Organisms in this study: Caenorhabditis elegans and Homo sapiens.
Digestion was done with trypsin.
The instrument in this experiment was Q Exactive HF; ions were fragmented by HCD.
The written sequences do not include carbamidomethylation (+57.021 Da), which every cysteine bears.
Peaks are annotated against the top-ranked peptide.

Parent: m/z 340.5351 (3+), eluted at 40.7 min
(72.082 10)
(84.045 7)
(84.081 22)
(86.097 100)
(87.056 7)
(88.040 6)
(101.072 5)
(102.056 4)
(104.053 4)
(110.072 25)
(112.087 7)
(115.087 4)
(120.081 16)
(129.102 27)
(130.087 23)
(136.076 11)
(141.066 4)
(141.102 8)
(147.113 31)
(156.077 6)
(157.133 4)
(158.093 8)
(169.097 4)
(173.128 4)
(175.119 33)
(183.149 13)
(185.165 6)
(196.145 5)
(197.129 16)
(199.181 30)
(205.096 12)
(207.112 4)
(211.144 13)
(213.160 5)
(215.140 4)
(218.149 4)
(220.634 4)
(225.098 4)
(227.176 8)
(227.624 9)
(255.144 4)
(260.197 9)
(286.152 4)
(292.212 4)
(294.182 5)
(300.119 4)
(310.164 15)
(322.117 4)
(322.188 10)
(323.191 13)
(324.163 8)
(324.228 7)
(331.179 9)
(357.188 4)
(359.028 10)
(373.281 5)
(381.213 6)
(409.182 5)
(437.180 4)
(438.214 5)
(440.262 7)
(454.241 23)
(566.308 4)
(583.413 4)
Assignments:
86.097	imm L/I
147.113	y1
129.102	y1-H2O
110.072	imm H
130.087	y1-NH3
84.081	imm K-NH3
260.197	y2
324.163	b6++
324.228	int. PII
88.040	imm D
409.182	a4
373.281	y3
583.413	y5
292.212	y5++
300.119	b3
437.180	b4
Call: PSDHPIIIK
Posterior probability: 0.98
Modifications: none; Elemental formula: C47H78N12O13; Calculated mass: 1018.5811 Da; Explained intensity: 41%; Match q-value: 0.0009; Protein's organism: Caenorhabditis elegans; Neutral mass: 1018.583 Da